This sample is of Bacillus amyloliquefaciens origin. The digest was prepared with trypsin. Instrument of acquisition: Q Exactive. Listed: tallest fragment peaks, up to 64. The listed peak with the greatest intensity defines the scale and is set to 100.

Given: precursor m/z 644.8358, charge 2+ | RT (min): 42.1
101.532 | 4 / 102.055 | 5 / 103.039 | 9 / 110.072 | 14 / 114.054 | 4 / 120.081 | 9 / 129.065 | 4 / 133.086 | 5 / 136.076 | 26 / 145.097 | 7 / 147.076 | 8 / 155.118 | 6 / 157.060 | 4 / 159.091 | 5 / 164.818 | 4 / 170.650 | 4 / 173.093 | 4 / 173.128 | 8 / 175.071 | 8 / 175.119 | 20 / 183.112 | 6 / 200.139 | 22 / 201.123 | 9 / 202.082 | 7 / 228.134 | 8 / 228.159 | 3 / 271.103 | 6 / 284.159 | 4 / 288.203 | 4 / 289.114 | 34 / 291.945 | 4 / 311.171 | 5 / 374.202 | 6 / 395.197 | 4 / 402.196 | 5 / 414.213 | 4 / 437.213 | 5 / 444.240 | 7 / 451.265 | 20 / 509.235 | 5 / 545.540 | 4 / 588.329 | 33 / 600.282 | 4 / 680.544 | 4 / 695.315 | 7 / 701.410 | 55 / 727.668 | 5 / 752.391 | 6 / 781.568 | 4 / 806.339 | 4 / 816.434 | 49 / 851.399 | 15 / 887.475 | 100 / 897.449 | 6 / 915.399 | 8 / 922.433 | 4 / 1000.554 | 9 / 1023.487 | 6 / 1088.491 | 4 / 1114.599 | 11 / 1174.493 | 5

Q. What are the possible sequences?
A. SSNIADIHYIR
Reliability: secure, 99%

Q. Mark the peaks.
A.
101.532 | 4 unassigned / 102.055 | 5 unassigned / 103.039 | 9 unassigned / 110.072 | 14 imm H / 114.054 | 4 unassigned / 120.081 | 9 unassigned / 129.065 | 4 unassigned / 133.086 | 5 unassigned / 136.076 | 26 imm Y / 145.097 | 7 unassigned / 147.076 | 8 a2 / 155.118 | 6 unassigned / 157.060 | 4 b2-H2O / 159.091 | 5 unassigned / 164.818 | 4 unassigned / 170.650 | 4 unassigned / 173.093 | 4 unassigned / 173.128 | 8 unassigned / 175.071 | 8 b2 / 175.119 | 20 y1 / 183.112 | 6 unassigned / 200.139 | 22 int. NI-CO / 201.123 | 9 unassigned / 202.082 | 7 int. SN / 228.134 | 8 int. NI / 228.159 | 3 unassigned / 271.103 | 6 b3-H2O / 284.159 | 4 unassigned / 288.203 | 4 y2 / 289.114 | 34 b3 / 291.945 | 4 unassigned / 311.171 | 5 unassigned / 374.202 | 6 a4 / 395.197 | 4 unassigned / 402.196 | 5 b4 / 414.213 | 4 int. IHY / 437.213 | 5 int. ADIH / 444.240 | 7 y7²⁺ / 451.265 | 20 y3 / 509.235 | 5 unassigned / 545.540 | 4 unassigned / 588.329 | 33 y4 / 600.282 | 4 unassigned / 680.544 | 4 unassigned / 695.315 | 7 unassigned / 701.410 | 55 y5 / 727.668 | 5 unassigned / 752.391 | 6 unassigned / 781.568 | 4 unassigned / 806.339 | 4 unassigned / 816.434 | 49 y6 / 851.399 | 15 unassigned / 887.475 | 100 y7 / 897.449 | 6 unassigned / 915.399 | 8 unassigned / 922.433 | 4 unassigned / 1000.554 | 9 y8 / 1023.487 | 6 unassigned / 1088.491 | 4 unassigned / 1114.599 | 11 y9 / 1174.493 | 5 unassigned

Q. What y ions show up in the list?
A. y1, y2, y3, y4, y5, y6, y7, y8 and y9.

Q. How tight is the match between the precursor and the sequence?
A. A theoretical m/z of 644.8359 puts the error at -0.1 ppm.